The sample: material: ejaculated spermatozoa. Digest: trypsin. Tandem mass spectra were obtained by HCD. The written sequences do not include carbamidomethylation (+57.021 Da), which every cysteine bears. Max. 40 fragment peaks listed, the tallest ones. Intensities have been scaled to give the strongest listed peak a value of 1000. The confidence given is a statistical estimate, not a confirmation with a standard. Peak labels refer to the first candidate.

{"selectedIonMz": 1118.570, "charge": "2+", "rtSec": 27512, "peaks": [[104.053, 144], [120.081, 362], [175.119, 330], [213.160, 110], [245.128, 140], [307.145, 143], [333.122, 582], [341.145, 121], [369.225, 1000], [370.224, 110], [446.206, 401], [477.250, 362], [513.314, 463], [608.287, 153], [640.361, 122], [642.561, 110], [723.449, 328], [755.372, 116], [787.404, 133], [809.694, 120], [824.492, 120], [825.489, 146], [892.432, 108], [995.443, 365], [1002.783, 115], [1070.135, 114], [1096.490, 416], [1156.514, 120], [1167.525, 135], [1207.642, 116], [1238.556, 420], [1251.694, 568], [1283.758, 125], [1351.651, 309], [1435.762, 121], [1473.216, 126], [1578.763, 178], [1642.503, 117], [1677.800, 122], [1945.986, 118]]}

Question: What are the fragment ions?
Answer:
immonium M: 104.053
internal-IV: 213.160
internal-ML: 245.128
y_2+: 307.145
b_3+: 333.122
b_4+: 446.206
y_4+: 477.250
y_5+: 608.287
b_7-NH3+: 755.372
y_9+: 995.443
y_10+: 1096.490
y_11+: 1167.525
y_12+: 1238.556
y_13+: 1351.651
y_15+: 1578.763

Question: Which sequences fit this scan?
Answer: NSMLIVNLLAATGGCLMGLCK - near certain, 99%

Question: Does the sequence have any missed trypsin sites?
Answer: The peptide contains none.

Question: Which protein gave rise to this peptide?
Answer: Solute carrier family 2, facilitated glucose transporter member 14 (SLC2A14, Q8TDB8), residues 116 to 136.

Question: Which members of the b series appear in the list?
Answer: b3 and b4.

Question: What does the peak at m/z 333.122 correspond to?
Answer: The peak at m/z 333.122 is b_3+: the first 3 residues (NSM), charge 1+.